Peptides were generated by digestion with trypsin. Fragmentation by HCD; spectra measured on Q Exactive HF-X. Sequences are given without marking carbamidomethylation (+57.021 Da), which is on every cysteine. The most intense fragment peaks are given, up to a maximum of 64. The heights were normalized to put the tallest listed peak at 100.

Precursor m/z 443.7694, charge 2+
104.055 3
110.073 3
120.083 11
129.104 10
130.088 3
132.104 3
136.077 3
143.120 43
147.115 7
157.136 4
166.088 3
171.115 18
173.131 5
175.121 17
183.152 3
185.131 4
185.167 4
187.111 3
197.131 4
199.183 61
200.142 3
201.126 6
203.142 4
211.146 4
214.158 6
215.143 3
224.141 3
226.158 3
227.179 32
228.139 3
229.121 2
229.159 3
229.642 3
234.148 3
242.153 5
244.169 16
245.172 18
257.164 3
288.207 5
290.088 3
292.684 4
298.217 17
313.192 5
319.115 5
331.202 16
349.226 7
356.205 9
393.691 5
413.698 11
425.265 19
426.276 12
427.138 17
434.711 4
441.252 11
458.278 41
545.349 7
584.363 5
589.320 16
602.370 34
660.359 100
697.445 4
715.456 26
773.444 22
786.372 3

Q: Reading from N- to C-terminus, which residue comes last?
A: Residue: arginine (R).

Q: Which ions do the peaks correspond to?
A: {"y1 +R": 175.121, "y4 +PSV": 458.278, "y4^2+": 229.642, "y5 +M": 589.320, "y6 +A": 660.359, "y7 +L": 773.444, "b2 +IL": 227.179, "b3 +A": 298.217, "y2-NH3": 257.164, "y4-NH3": 441.252, "a2": 199.183, "int. LA-CO": 157.136, "int. LA": 185.131, "int. SV": 187.111, "Imm-M": 104.055}

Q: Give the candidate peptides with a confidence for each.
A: ILAMPSVR - strong

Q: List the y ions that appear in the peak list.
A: y1, y4, y5, y6 and y7.